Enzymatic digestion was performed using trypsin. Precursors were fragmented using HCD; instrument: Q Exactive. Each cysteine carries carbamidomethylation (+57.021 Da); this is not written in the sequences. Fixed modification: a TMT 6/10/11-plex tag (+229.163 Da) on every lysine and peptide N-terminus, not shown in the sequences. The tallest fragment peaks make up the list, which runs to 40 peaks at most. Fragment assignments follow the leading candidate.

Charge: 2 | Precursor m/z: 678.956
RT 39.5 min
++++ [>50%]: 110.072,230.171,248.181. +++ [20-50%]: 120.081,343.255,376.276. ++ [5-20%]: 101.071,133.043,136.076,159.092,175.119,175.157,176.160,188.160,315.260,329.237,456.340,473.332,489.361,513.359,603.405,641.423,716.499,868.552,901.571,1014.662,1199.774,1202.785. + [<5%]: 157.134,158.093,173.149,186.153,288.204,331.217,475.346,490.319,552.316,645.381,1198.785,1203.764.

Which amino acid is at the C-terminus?
Lysine [K].

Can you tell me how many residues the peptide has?
Peptide length = 8 residues.

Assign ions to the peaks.
376.276,y1
489.361,y2
603.405,y3
716.499,y4
901.571,y6
1014.662,y7
343.255,b1
456.340,b2
513.359,b3
641.423,b4
868.552,b6
315.260,a1
101.071,immonium Q
230.171,intact tag

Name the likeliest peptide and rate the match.
LIGQLNLK 99%

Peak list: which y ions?
y1, y2, y3, y4, y6 and y7.

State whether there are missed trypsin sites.
No.

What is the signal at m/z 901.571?
It is y6 at m/z 901.571: the last 6 residues (GQLNLK), charge 1+.

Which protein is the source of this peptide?
Ubiquitin carboxyl-terminal hydrolase 9X (USP9X, Q93008), residues 949 to 956; the same sequence is also encoded elsewhere (other genes: 1).